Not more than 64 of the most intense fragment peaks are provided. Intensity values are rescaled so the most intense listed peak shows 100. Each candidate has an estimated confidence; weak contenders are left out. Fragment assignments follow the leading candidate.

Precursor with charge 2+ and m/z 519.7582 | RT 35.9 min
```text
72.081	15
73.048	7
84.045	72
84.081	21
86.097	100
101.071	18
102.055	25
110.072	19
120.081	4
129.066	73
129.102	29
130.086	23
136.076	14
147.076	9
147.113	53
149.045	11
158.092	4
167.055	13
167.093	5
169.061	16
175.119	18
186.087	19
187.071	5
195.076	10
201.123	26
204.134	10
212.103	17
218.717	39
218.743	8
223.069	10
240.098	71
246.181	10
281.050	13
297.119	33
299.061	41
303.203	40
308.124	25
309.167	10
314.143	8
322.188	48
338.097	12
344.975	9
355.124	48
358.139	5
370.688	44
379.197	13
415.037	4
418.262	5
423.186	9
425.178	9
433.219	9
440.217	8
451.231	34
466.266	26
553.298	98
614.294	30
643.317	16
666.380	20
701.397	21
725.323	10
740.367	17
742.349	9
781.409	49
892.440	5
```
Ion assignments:
y1 +K: 147.11
y2 +V: 246.18
y3 +G: 303.20
y4 +Y: 466.27
y5 +S: 553.30
y6 +I: 666.38
y7 +D: 781.41
y1-H2O: 129.10
y1-NH3: 130.09
y8-NH3: 892.44
b2-H2O: 240.10
b3-H2O: 355.12
a1: 102.06
SYG internal: 308.12
imm. V: 72.08
imm. E-H2O: 84.05
imm. K-NH3: 84.08
imm. L/I: 86.10
imm. Q: 101.07
imm. Y: 136.08
Candidates:
  EQDISYGVK [firm]
Intensity explained: 51% | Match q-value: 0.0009 | Organism: Drosophila melanogaster | Residues the ladder does not order: E1-Q2

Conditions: This one is from Drosophila melanogaster. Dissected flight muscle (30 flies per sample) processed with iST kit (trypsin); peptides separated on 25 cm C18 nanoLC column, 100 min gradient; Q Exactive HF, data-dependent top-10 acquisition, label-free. Conditions of this sample: material: flight muscle. Protein digestion was performed with trypsin. For these measurements the instrument was Q Exactive HF and fragmentation was done by HCD.